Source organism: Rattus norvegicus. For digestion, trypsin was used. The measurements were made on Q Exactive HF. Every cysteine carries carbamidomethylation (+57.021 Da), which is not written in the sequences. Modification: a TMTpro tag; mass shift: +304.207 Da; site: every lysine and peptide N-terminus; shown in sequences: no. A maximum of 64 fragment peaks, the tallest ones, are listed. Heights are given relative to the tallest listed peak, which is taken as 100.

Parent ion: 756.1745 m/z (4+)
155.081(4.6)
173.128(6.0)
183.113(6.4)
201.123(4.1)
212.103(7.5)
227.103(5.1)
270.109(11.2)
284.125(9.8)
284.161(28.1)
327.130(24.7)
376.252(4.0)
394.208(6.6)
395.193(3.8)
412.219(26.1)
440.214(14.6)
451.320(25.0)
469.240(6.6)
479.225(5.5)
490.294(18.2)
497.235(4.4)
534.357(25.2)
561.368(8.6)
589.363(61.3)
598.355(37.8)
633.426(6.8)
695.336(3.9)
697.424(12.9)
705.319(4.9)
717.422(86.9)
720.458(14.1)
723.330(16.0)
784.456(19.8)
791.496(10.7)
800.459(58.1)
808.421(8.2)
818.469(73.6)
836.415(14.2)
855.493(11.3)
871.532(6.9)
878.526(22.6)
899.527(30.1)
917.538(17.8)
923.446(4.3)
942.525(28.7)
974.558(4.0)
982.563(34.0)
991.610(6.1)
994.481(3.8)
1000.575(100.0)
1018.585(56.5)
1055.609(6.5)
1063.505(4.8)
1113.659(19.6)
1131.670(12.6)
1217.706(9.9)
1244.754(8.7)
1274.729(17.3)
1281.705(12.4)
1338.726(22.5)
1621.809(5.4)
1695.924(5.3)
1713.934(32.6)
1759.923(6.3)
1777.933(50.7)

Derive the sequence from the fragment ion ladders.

The neutral mass calculated from the precursor m/z 756.1745 and charge 4+ is 3020.669 Da.

Here is the y series, read from the C-terminus and starting from water plus a proton (19.018):
y1 451.320: +432.302 = K(+304.21)
y2 598.355: +147.035 = M(+15.99)
y3 697.424: +99.069 = V
y4 784.456: +87.032 = S
y5 855.493: +71.037 = A
y6 942.525: +87.032 = S
y7 1055.609: +113.084 = L/I
y9 1281.705: +226.096 = possibly E + P
y10 1338.726: +57.021 = G
y? 1777.933: +439.207 = an open gap
Subtract the last y ion from the whole peptide (MH+): 1243.74 = an open gap

Start at 1.007 (a proton) and follow the b series from the N-terminus:
b1 376.252: +375.245 = A with the terminal +304.21
b? 490.294: +114.042 = tentatively N, or G + G
b? 589.363: +99.069 = V
b? 717.422: +128.059 = Q
b? 818.469: +101.047 = T
b? 917.538: +99.069 = V
b? 1018.585: +101.047 = T
b? 1131.670: +113.085 = L/I
b? 1244.754: +113.084 = L/I

Partial sequence: A<gap 114.042>VQTVTLL<gap 439.207>G<gap 226.096>LSASVM[Oxidation]K. Each L may be isoleucine.

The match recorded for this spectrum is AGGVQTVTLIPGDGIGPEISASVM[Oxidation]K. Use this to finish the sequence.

GG weighs 114.043, for the gap of 114.042.
PGDGI weighs 439.207, for the gap of 439.207.
PE weighs 226.095, for the gap of 226.096.
Whole peptide: calculated 3020.671 Da, measured 3020.669.

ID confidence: 99%
Ions assigned: 155.081 [int(PG)], 173.128 [int(TV-CO)], 183.113 [int(TV-H2O)], 201.123 [int(TV)], 227.103 [int(PE)], 270.109 [int(PGD)], 284.125 [int(GPE)], 327.130 [int(PGDG)], 376.252 [b1], 440.214 [int(PGDGI)], 451.320 [y1], 490.294 [b3], 497.235 [int(PGDGIG)], 534.357 [y2-CH4SO], 561.368 [a4], 589.363 [b4], 598.355 [y2], 633.426 [y3-CH4SO], 697.424 [y3], 717.422 [b5], 720.458 [y4-CH4SO], 784.456 [y4], 791.496 [y5-CH4SO], 800.459 [b6-H2O], 818.469 [b6], 855.493 [y5], 878.526 [y6-CH4SO], 899.527 [b7-H2O], 917.538 [b7], 942.525 [y6], 991.610 [y7-CH4SO], 1000.575 [b8-H2O], 1018.585 [b8], 1055.609 [y7], 1113.659 [b9-H2O], 1131.670 [b9], 1217.706 [y9-CH4SO], 1244.754 [b10], 1274.729 [y10-CH4SO], 1281.705 [y9], 1338.726 [y10], 1713.934 [y15-CH4SO], 1759.923 [y15-H2O], 1777.933 [y15]